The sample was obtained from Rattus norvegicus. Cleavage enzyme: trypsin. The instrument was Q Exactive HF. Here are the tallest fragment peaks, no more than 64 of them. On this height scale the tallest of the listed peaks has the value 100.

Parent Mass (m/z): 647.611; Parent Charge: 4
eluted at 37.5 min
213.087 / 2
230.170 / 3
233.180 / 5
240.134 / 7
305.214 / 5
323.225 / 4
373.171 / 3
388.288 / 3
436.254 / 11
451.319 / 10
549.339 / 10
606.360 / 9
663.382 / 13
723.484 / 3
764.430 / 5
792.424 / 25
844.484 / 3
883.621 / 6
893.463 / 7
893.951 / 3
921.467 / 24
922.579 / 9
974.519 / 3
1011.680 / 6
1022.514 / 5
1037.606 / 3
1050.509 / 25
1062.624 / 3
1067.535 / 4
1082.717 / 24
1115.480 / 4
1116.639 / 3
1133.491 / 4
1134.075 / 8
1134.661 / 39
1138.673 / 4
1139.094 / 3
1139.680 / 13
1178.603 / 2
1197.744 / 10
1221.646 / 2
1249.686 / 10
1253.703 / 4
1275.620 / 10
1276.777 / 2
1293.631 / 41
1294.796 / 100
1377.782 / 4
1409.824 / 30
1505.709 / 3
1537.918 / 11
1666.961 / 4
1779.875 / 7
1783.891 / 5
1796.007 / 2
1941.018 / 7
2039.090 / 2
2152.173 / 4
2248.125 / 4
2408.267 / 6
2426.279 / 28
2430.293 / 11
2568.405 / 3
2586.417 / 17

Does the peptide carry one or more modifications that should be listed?
Yes. What should be reported: a TMTpro tag on K8, a TMTpro tag on K14 and a TMTpro tag on K15.

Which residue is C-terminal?
K, lysine.

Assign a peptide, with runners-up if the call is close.
MLGGEEEK(tmtpro)DPDAQK(tmtpro)K(tmtpro)
Probability correct: 99%

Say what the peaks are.
451.319	y1+
883.621	y2+
1011.680	y3+
1082.717	y4+
1197.744	y5+
1294.796	y6+
1409.824	y7+
1178.603	b8+
1293.631	b9+
1505.709	b11+
1276.777	y6-H2O+
1275.620	b9-H2O+
844.484	int(PDAQK(tmtpro))
305.214	whole tag